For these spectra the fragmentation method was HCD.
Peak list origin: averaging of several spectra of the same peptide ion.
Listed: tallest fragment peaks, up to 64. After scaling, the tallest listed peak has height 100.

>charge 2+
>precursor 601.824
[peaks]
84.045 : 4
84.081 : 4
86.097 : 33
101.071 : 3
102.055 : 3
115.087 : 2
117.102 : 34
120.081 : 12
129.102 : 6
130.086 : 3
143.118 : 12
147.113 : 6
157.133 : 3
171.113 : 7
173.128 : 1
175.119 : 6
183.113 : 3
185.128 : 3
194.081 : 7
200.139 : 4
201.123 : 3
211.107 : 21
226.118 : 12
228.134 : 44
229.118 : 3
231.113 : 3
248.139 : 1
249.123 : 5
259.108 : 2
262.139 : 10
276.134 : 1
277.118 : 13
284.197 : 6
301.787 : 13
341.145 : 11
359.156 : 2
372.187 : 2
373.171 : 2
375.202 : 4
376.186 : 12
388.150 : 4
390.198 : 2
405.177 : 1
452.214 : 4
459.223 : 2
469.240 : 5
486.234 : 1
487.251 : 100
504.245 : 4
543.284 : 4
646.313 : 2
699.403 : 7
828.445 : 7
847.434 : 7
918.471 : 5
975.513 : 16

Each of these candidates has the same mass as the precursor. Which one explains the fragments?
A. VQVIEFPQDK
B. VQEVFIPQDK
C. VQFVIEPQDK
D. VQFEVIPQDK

D - VQFEVIPQDK. Matches (b and y ions) = 6 for A, 6 for B, 8 for C and 10 for D.

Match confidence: almost certain, 99%
Fragment matches: y_1+ (147.113), y_2+ (262.139), y_3+ (390.198), y_4+ (487.251), y_6+ (699.403), y_7+ (828.445), y_8+ (975.513), b_2+ (228.134), b_3+ (375.202), b_4+ (504.245), y_1-H2O+ (129.102), y_1-NH3+ (130.086), y_3-H2O+ (372.187), y_3-NH3+ (373.171), y_4-H2O+ (469.240), y_9-H2O++ (543.284), b_2-NH3+ (211.107), b_4-H2O+ (486.234), a_2+ (200.139), internal EV-CO (201.123), internal PQ (226.118), internal EV (229.118), internal QF-CO (248.139), internal FE-CO (249.123), internal FE-H2O (259.108), internal QF (276.134), internal FE (277.118), internal PQD (341.145), internal FEV (376.186), internal QFE (405.177), Imm-E-H2O (84.045), Imm-K-NH3 (84.081), Imm-L/I (86.097), Imm-Q (101.071), Imm-E (102.055), Imm-F (120.081)